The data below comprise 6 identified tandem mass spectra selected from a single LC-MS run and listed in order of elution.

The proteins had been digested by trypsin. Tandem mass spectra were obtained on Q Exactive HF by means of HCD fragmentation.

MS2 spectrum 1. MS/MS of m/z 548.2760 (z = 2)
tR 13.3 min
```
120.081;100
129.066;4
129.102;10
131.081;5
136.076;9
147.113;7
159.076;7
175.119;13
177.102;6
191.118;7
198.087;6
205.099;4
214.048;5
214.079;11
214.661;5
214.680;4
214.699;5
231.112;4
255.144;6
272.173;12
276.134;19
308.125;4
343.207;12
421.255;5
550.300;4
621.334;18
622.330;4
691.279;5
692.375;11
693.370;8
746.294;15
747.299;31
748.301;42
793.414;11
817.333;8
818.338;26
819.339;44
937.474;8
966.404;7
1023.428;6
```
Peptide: ASGSTAAEFVR
Confidence: confident, 99%
Labelled peaks: {"120.08": "Imm-F", "131.08": "a(2)", "159.08": "b(2)", "175.12": "y(1)", "198.09": "b(3)-H2O", "421.26": "y(3)", "550.30": "y(4)", "621.33": "y(5)", "692.38": "y(6)", "793.41": "y(7)", "937.47": "y(9)"}

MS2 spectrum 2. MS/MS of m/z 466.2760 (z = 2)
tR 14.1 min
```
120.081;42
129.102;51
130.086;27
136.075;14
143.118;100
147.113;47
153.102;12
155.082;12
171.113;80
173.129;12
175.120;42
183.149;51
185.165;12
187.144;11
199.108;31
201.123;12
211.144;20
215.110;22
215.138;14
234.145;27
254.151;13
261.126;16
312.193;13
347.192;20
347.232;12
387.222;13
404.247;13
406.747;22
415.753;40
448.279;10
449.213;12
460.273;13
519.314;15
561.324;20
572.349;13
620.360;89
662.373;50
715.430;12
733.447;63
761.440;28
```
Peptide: GIVTTIAEK
Confidence: confident, 99%
Labelled peaks: {"129.10": "y(1)-H2O", "130.09": "y(1)-NH3", "143.12": "a(2)", "147.11": "y(1)", "153.10": "b(2)-H2O", "171.11": "b(2)", "347.19": "y(3)", "387.22": "internal TTIA", "460.27": "y(4)", "561.32": "y(5)", "662.37": "y(6)", "761.44": "y(7)"}

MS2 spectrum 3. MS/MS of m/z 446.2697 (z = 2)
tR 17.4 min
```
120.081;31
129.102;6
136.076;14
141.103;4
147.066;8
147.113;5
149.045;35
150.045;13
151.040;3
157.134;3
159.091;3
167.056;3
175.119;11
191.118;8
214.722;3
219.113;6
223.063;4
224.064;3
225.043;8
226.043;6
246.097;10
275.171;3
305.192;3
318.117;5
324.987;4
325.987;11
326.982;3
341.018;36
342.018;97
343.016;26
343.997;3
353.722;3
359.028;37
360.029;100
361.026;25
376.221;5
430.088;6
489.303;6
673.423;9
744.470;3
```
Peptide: FAAILTGAK
Confidence: fairly confident, 90%
Labelled peaks: {"120.08": "Imm-F", "129.10": "y(1)-H2O", "147.11": "y(1)", "191.12": "a(2)", "219.11": "b(2)", "275.17": "y(3)", "376.22": "y(4)", "489.30": "y(5)", "673.42": "y(7)"}

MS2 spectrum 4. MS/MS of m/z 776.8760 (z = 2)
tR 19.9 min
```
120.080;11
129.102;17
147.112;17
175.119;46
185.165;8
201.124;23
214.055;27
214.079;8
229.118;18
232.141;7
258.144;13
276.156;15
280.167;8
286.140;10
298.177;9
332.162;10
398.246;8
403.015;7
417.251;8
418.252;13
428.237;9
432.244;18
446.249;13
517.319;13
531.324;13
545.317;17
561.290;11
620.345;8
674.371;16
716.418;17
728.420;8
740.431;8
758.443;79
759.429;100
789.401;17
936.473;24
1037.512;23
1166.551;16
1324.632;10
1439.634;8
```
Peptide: LDGTETFDIEGVEK
Confidence: confident, 99%
Labelled peaks: {"120.08": "Imm-F", "129.10": "y(1)-H2O", "147.11": "y(1)", "201.12": "a(2)", "229.12": "b(2)", "258.14": "a(3)", "276.16": "y(2)", "286.14": "b(3)", "432.24": "y(4)", "561.29": "y(5)", "674.37": "y(6)", "789.40": "y(7)", "936.47": "y(8)", "1037.51": "y(9)", "1166.55": "y(10)", "1324.63": "y(12)", "1439.63": "y(13)"}

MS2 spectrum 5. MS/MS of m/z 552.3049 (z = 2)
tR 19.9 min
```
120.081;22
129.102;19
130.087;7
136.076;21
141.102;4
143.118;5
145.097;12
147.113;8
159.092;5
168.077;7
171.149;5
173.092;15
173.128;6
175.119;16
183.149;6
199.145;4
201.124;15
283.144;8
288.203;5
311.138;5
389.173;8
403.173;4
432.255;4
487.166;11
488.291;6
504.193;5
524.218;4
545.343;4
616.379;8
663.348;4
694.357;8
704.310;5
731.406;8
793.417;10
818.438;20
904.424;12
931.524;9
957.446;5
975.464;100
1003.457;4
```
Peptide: TALSDALSVAR
Confidence: confident, 99%
Labelled peaks: {"145.10": "a(2)", "173.09": "b(2)", "175.12": "y(1)", "432.26": "y(4)", "545.34": "y(5)", "616.38": "y(6)", "731.41": "y(7)", "818.44": "y(8)", "931.52": "y(9)"}

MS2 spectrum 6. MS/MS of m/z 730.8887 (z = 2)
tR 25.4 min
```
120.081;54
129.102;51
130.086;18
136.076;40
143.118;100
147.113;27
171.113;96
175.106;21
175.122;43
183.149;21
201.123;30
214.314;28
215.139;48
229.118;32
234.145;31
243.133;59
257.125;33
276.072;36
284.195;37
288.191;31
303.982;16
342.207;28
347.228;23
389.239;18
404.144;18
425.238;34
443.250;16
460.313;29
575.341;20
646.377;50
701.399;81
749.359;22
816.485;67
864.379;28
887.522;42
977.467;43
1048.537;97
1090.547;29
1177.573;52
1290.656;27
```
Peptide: AVLEC[+58.0055]AGIADILSK
Confidence: fairly confident, 90%
Labelled peaks: {"129.10": "y(1)-H2O", "130.09": "y(1)-NH3", "143.12": "a(2)", "147.11": "y(1)", "171.11": "b(2)", "201.12": "internal LS", "215.14": "internal LE-CO", "229.12": "internal DI", "234.15": "y(2)", "243.13": "internal LE", "284.20": "b(3)", "347.23": "y(3)", "460.31": "y(4)", "575.34": "y(5)", "646.38": "y(6)", "816.49": "y(8)", "887.52": "y(9)", "1048.54": "y(10)", "1177.57": "y(11)", "1290.66": "y(12)"}